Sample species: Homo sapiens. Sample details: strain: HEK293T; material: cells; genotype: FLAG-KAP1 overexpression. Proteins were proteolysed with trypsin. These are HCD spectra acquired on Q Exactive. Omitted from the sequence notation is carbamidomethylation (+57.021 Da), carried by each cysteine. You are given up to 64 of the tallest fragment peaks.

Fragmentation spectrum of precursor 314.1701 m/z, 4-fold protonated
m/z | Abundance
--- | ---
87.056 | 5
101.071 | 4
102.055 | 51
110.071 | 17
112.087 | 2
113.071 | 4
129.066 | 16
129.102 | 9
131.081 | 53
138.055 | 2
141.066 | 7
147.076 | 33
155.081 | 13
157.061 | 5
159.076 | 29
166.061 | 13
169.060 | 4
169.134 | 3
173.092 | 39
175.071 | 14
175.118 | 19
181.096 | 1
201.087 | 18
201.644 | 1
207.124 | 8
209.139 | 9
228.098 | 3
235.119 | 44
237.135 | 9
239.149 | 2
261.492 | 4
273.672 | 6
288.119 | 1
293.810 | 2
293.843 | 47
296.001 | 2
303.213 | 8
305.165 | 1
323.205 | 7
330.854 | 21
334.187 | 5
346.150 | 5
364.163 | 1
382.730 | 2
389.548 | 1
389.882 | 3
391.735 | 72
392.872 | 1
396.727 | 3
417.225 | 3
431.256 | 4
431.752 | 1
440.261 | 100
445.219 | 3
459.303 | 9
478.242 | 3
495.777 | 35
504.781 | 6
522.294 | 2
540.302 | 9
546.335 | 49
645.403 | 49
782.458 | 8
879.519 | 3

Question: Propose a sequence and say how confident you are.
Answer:
- SSAEPHVSGVKR, probability 99%

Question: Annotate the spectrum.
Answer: {"440.261": "y8++", "391.735": "y7++", "131.081": "int. SA-CO", "102.055": "imm. E", "645.403": "y6+", "546.335": "y5+", "293.843": "y8+++", "235.119": "int. PH", "173.092": "int. AE-CO", "495.777": "y9-H2O++", "147.076": "a2+", "159.076": "int. SA", "175.118": "y1+", "201.087": "int. AE", "110.071": "imm. H", "175.071": "b2+", "237.135": "int. HV", "459.303": "y4+", "540.302": "y10++", "209.139": "int. HV-CO", "303.213": "y2+", "207.124": "int. PH-CO", "782.458": "y7+", "141.066": "int. SA-H2O", "323.205": "y6++", "273.672": "y5++", "504.781": "y9++", "157.061": "b2-H2O+", "346.150": "int. EPH-H2O", "334.187": "int. PHV", "261.492": "y7+++", "431.256": "y8-H2O++", "228.098": "b3-H2O+", "879.519": "y8+", "478.242": "int. PHVSG", "112.087": "imm. R-NH3", "382.730": "y7-H2O++", "389.548": "y11+++", "431.752": "y8-NH3++", "288.119": "int. SAE", "364.163": "int. EPH", "201.644": "y3++"}

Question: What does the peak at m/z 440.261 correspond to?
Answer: The peak at m/z 440.261 is assigned to y8++, which represents the last 8 residues (PHVSGVKR), charge 2+.

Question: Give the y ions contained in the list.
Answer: y1, y2, y3, y4, y5, y6, y7, y8, y9, y10 and y11.

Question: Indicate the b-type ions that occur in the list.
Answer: b2.

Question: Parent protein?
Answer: Transcription intermediary factor 1-beta (TRIM28, Q13263), residues 459 to 470.